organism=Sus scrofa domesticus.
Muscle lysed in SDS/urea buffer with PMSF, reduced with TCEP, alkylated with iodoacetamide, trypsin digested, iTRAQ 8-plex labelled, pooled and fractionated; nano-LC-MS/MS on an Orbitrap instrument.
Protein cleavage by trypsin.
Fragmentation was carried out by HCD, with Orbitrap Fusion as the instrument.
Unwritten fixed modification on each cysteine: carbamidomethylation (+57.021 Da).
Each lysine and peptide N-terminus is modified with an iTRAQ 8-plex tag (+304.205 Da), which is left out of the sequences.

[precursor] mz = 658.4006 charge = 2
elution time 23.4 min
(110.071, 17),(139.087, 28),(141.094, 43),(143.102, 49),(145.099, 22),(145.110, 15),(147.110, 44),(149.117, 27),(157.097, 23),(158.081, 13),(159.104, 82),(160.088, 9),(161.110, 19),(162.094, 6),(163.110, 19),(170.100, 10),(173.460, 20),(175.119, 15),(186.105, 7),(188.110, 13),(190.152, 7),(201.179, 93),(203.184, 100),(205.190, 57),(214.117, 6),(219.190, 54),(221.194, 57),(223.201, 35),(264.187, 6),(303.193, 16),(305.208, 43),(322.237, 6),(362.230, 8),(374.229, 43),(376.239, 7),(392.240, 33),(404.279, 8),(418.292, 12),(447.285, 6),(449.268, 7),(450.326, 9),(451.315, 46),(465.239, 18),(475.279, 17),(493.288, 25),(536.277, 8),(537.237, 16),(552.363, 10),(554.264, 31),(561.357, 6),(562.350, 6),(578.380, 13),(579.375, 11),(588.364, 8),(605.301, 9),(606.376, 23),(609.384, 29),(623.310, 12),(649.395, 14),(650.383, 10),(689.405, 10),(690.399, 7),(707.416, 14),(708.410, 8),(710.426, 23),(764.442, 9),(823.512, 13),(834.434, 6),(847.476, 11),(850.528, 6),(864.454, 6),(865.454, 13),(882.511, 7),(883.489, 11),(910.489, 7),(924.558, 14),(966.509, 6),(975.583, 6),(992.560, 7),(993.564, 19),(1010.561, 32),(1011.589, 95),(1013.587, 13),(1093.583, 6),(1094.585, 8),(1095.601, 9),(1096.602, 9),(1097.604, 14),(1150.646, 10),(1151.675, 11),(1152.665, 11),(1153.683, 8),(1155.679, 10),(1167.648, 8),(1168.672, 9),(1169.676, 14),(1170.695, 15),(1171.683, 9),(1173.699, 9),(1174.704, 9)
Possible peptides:
  STLTGTK | 99%
Calculated monoisotopic mass: 1314.7968 Da; Precursor mass error: -7.7 ppm; Explained intensity: 18%; Cleavages seen: 6 of 6; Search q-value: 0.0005; Neutral mass: 1314.787 Da
Assignments: whole tag = 305.21, b1 = 392.24, y1 = 451.32, b2-18 = 475.28, b2 = 493.29, y2 = 552.36, a3 = 578.38, b3-18 = 588.36, b3 = 606.38, y3 = 609.38, prec-18^2 = 649.40, b4-18 = 689.41, b4 = 707.42, y4 = 710.43, b5 = 764.44, y5 = 823.51, b6-18 = 847.48, y6 = 924.56